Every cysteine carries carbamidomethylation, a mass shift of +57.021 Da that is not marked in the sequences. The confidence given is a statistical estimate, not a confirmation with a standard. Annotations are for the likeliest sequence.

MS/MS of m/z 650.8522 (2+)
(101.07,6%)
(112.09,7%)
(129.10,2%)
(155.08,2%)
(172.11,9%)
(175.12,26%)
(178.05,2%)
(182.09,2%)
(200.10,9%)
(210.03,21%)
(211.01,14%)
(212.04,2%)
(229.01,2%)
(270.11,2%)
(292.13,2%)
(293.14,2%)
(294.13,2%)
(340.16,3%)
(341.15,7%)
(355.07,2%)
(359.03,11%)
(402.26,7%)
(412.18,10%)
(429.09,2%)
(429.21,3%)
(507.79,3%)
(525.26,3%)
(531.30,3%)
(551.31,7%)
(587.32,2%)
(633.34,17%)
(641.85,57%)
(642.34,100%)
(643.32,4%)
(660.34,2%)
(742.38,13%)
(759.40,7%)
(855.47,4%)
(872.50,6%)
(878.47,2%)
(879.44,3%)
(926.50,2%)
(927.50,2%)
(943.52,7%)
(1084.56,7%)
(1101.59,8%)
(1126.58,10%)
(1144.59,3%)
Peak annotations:
101.07  a1
112.09  R-17 immonium
172.11  a2
175.12  y1
182.09  b2-18
200.10  b2
270.11  b3-17
340.16  b4-18
341.15  b4-17
402.26  y3
412.18  b5-17
429.21  b5
507.79  y9(2+)
525.26  b6-17
531.30  y4
551.31  y10(2+)
641.85  precursor-18(2+)
642.34  precursor-17(2+)
643.32  y5-17
660.34  y5
742.38  y6-17
759.40  y6
855.47  y7-17
872.50  y7
926.50  y8-17
943.52  y8
1084.56  y10-17
1101.59  y10
1126.58  b11
Proposed peptide: QASAAIVEEARR
Estimated confidence: confident, 99%
Chemical formula: C53H93N19O19
Precursor error: +0.3 ppm
Bond coverage: 9 of 11
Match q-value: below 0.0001
Stretches of unproven order: Q1-A2, A10-R11

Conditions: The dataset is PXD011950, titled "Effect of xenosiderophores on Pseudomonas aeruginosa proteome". The biological source of the sample is Pseudomonas aeruginosa PAO1. Conditions of this sample: strain: PAO1; material: cell lysate; medium: iron-starvation medium. Enzymatic digestion was performed using trypsin. The mass spectrometer was Q Exactive.